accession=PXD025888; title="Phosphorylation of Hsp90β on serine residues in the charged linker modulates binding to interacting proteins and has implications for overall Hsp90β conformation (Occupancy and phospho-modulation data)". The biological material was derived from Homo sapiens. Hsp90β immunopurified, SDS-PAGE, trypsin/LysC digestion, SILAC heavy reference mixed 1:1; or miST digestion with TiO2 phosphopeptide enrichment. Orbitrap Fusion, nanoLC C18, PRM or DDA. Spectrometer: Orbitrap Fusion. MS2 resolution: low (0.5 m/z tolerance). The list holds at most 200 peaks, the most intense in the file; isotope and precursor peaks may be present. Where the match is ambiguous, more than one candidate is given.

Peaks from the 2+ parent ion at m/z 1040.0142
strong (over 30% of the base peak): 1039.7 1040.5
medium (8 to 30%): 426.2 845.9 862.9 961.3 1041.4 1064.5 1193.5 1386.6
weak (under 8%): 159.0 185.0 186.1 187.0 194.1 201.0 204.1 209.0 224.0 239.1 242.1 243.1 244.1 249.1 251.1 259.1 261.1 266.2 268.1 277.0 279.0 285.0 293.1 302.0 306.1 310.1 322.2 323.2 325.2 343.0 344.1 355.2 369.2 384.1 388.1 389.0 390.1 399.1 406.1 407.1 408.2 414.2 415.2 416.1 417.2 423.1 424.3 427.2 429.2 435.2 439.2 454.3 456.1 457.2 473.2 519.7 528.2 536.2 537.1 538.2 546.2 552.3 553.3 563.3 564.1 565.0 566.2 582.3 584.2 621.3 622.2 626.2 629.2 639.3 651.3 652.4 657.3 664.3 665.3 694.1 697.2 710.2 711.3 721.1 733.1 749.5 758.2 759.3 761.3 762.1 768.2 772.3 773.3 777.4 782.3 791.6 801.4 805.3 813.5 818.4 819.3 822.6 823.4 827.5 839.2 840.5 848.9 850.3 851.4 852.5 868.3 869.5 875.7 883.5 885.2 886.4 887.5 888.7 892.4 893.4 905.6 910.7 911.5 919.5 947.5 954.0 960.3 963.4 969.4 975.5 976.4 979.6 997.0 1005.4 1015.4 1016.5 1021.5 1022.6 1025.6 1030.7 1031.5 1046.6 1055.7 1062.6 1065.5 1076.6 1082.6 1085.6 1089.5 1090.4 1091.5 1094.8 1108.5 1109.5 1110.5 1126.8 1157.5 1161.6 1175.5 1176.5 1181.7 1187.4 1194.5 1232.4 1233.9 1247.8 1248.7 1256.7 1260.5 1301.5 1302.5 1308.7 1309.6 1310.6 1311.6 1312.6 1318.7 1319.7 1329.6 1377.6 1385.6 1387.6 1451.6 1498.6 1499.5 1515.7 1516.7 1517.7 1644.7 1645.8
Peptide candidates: {"SAFEEEGK[Label:13C(6)15N(2)]ETADITHALSK[Label:13C(6)15N(2)]": 0.99}
Modifications: a heavy SILAC label on K8 and a heavy SILAC label on K19
Chemical formula: C76[13C]12H139N19[15N]4O34
Mass error: -0.0 ppm
Share of listed intensity explained: 18%
Backbone bonds with an ion: 16 of 18
From protein: Rab3 GTPase-activating protein catalytic subunit (RAB3GAP1, Q15042)
Position in protein: 348-366
Peak annotations:
y2: 242.1
y3: 355.2
y4: 426.2
y5: 563.3
y6: 664.3
y7: 777.4
y8: 892.4
y9: 963.4
y10: 1064.5
y11: 1193.5
y12: 1329.6
y13: 1386.6
y14: 1515.7
y15: 1644.7
y16++: 887.5
b2: 159.0
b3: 306.1
b4: 435.2
b8: 886.4
b9: 1015.4
b11: 1187.4
b12: 1302.5
b14: 1516.7
y2-H2O: 224.0
y12-H2O: 1311.6
b8-H2O: 868.3
precursor-H2O++: 1030.7
y8 13C: 893.4
y10 13C: 1065.5
y11 13C: 1194.5
y13 13C: 1387.6
b14 13C: 1517.7
y15 13C: 1645.8